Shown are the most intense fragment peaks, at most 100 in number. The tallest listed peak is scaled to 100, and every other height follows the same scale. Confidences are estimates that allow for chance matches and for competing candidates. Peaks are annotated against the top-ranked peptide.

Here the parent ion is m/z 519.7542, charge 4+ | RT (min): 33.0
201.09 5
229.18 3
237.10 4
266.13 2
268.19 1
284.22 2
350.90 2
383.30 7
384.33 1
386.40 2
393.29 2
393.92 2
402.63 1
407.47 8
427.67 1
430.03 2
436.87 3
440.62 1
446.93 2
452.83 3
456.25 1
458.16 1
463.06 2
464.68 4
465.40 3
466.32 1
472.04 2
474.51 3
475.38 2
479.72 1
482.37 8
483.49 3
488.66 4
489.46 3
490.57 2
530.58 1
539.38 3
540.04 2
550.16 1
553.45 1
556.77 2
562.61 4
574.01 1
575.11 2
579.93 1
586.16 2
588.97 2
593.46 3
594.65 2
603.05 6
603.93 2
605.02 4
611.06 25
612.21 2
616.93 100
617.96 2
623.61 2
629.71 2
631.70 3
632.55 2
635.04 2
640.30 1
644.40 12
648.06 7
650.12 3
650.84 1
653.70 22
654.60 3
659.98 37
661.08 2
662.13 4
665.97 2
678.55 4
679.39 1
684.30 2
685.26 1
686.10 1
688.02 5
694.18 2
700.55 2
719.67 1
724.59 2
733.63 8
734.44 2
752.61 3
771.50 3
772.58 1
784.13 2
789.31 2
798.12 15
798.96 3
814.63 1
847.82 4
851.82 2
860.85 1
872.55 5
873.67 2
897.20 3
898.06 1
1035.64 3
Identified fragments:
* 201.09 = a2
* 229.18 = b2
* 383.30 = y3
* 384.33 = y3 isotope
* 482.37 = y4
* 483.49 = y4 isotope
* 593.46 = y5-18
* 603.05 = b9(2+)
* 616.93 = y14(3+)
* 644.40 = b10-18(2+) or b15(3+)
* 653.70 = b10(2+)
* 659.98 = y15(3+)
* 733.63 = b11(2+)
* 771.50 = y6
* 772.58 = y6 isotope
* 798.12 = b12(2+)
* 872.55 = y7
* 873.67 = y7 isotope
* 897.20 = b14(2+)
* 1035.64 = y8
Peptide call: VEYERHNLYTC(cam)EVVHK
Confidence: very high
Other candidates: none
Formula: C91H138N26O28S
Precursor error: -0.8 ppm
Protein's organism: Rattus norvegicus
Measured neutral mass: 2074.988 Da

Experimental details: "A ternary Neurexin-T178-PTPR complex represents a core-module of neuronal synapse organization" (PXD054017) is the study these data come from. Species in the dataset: Mus musculus and Rattus norvegicus. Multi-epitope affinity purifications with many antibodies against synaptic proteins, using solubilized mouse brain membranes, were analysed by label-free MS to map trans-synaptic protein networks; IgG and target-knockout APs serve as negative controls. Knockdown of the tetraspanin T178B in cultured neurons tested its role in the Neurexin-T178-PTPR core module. Conditions of this sample: material: brain membrane fraction; treatment: affinity purification with anti-GRM4; method: Orbitrap Elite, CID top10. Peptides were produced with trypsin as the protease. Tandem mass spectra were obtained by CID. Fragment tolerance: 0.5 m/z.